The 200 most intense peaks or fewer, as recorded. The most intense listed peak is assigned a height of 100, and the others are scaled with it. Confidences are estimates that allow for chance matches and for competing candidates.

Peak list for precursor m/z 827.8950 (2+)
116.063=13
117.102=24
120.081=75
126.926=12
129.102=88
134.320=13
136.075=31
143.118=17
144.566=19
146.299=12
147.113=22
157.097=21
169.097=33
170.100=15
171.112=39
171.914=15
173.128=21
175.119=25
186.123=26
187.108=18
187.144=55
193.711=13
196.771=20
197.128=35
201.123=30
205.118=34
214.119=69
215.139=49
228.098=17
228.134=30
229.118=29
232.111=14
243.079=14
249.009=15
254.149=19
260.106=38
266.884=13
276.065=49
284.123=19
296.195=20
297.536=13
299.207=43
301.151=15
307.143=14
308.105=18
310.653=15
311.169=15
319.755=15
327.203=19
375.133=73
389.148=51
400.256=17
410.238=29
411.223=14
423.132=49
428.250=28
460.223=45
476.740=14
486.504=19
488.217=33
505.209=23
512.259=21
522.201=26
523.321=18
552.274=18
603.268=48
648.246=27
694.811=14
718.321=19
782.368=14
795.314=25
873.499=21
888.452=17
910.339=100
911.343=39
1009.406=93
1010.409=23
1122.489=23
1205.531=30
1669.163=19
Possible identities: {"VC[Carbamidomethyl]DIC[Carbamidomethyl]FDVLTLGGVS": "very high"}
Modified residues: carbamidomethylation on C2 and carbamidomethylation on C5; Formula: C71H115N17O24S2; Precursor mass error: +0.7 ppm; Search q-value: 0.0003; Taxon: Dicentrarchus labrax; Precursor neutral mass: 1653.775 Da
Peak labels: b(7)+ at 910.339, b(8)+ at 1009.406, F immonium at 120.081, b(3)+ at 375.133, internal-GGV at 214.119, internal-C[Carbamidomethyl]DI at 389.148, internal-C[Carbamidomethyl]FD at 423.132, a(4)+ at 460.223, b(7)+ iso1 at 911.343, b(2)+ at 260.106, y(2)+ at 205.118, b(4)+ at 488.217, b(10)-H2O+ at 1205.531, internal-LGG at 228.134, b(5)+ at 648.246, internal-C[Carbamidomethyl]FDV at 522.201, b(6)+ at 795.314, b(8)+ iso1 at 1010.409, b(9)+ at 1122.489, internal-LGGV at 327.203, y(2)-H2O+ at 187.108, y(4)-H2O+ at 301.151, a(2)+ at 232.111

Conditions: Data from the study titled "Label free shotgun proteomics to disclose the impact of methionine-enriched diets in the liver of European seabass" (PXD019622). The sample is from Dicentrarchus labrax. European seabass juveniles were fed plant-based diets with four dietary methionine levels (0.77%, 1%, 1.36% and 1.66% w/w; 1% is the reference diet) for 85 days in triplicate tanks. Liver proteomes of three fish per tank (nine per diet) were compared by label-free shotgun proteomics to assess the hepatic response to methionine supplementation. Conditions of this sample: material: liver; time: 85 days of feeding. The proteins had been digested by trypsin. The instrument was Q Exactive.